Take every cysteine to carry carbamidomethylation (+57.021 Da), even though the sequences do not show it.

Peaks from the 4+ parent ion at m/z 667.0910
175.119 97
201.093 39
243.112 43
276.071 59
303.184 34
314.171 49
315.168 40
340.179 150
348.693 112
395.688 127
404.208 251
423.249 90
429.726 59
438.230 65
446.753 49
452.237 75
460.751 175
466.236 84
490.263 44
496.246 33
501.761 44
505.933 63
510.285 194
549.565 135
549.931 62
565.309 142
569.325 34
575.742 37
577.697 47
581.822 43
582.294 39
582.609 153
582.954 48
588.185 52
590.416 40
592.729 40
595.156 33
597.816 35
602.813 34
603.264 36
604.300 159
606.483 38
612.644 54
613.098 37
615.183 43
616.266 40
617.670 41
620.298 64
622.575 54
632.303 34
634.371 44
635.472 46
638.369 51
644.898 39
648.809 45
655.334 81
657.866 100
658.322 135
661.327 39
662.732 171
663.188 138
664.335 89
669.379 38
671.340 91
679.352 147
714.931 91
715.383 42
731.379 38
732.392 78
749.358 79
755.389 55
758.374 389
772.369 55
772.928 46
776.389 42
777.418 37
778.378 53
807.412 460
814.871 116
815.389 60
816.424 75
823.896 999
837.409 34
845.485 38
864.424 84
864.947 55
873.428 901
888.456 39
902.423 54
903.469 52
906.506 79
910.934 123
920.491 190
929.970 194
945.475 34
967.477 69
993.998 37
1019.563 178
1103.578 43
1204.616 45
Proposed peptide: RPPDVNQLVMSSHTEELKNLSDR
Assignment confidence: 0.99
Formula: C111H185N35O39S; Precursor error: +2.2 ppm; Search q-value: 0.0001; Protein: GOLD domain-containing protein (TGME49_237250, S8EZI3); Residues: 172-194; Taxon: Toxoplasma gondii
Annotation: 175.119 y(1) +R; 490.263 y(4) +LSD; 604.300 y(5) +N; 732.392 y(6) +K; 845.485 y(7) +L; 423.249 y(7)++; 1103.578 y(9) +EE; 1204.616 y(10) +T; 602.813 y(10)++; 671.340 y(11)++ +H; 758.374 y(13)++ +SS; 823.896 y(14)++ +M; 873.428 y(15)++ +V; 929.970 y(16)++ +L; 993.998 y(17)++ +Q; 466.236 b(4); 565.309 b(5) +V; 679.352 b(6) +N; 340.179 b(6)++; 807.412 b(7) +Q; 404.208 b(7)++; 920.491 b(8) +L; 460.751 b(8)++; 1019.563 b(9) +V; 510.285 b(9)++; 910.934 b(16)++; 967.477 b(17)++ +L; 815.389 y(14)-NH3++; 864.424 y(15)-H2O++; 903.469 b(8)-NH3; 452.237 b(8)-NH3++; 837.409 b(15)-H2O++; 902.423 b(16)-NH3++; 315.168 internal NLS

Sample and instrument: Organism(s): Toxoplasma gondii ME49. Recorded for this sample: extract: streptavidin enrichment of biotinylated proteins, in-gel tryptic digest. Cleaved with trypsin.